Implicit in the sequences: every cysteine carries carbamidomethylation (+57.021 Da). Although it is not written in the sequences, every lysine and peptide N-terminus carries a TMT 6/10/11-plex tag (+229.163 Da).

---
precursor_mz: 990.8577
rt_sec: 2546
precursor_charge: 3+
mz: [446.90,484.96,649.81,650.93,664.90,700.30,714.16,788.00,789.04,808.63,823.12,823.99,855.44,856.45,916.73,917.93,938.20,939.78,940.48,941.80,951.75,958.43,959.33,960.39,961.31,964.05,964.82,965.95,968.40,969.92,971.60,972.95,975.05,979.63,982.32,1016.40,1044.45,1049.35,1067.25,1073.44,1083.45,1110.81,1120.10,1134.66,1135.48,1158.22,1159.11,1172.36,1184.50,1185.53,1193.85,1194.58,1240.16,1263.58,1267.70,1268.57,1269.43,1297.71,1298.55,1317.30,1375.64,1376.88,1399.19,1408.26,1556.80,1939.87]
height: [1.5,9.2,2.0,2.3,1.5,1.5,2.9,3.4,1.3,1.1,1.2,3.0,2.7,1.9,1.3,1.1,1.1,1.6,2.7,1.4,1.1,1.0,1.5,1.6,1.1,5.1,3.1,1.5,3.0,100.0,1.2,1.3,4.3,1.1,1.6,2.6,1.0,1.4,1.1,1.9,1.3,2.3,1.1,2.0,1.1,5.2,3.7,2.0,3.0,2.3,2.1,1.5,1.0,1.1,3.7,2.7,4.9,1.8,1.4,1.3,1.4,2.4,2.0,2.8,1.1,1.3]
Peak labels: y6 2+ (484.96) | y5 (855.44) | y5 13C (856.45) | y6 (968.40) | y16-H2O 2+ (1110.81) | y8 (1184.50) | y8 13C (1185.53)
Best hit: M[Oxidation]VQQCCTYVEEITDLPIKLR 90%
Elemental formula: C123[13C]8H218N30[15N]2O39S3
Calculated mass: 2969.5430 Da
Precursor mass error: +2.8 ppm
Share of listed intensity explained: 10%
Cleavages seen: 3 of 19
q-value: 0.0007
Protein match: 26S proteasome non-ATPase regulatory subunit 12 (PSMD12, O00232)
Location: 104-123
Organism: Homo sapiens
Residues the ladder does not order: M1-I12, T13-D14, P16-R20

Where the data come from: This sample is of Homo sapiens origin. Sample conditions: material: cultured cells (cell lysate); medium: RPMI with 10% FBS. Digest: trypsin. The fragmentation method was CID, and the measurements were made on Orbitrap Fusion Lumos. Fragment m/z values are accurate only to about 0.5.